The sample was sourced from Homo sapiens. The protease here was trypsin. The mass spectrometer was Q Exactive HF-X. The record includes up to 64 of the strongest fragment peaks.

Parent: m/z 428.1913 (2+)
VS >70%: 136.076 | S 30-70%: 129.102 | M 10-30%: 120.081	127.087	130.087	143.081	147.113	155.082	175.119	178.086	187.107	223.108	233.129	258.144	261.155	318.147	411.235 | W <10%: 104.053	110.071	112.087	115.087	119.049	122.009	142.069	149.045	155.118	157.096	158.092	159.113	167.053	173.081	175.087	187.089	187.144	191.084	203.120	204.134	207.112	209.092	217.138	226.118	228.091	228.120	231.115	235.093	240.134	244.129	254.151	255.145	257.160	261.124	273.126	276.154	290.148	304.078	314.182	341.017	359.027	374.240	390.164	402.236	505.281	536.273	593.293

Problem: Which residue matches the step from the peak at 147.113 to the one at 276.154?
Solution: gap=129.041; residue=glutamate (E); residue mass=129.043

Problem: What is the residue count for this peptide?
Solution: 7 residues in total.

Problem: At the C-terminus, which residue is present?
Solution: Lysine, written K.

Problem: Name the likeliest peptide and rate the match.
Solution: LC[Methylthio]GPYEK (95%)

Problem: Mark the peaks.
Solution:
y1-H2O 129.10
y1-NH3 130.09
Y immonium 136.08
y1 147.11
a2 235.09
y2-H2O 258.14
y2 276.15
internal-C[Methylthio]GP 304.08
internal-GPY 318.15
internal-PYE 390.16
y4 536.27
y5 593.29

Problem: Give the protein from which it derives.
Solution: Heat shock protein 105 kDa (HSPH1, Q92598), residues 649 to 655.

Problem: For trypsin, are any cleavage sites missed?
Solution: Missed cleavages: none.

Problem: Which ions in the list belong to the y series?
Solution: y1, y2, y4 and y5.

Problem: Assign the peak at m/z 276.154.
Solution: That peak, m/z 276.154, is y2: the last 2 residues (EK), charge 1+.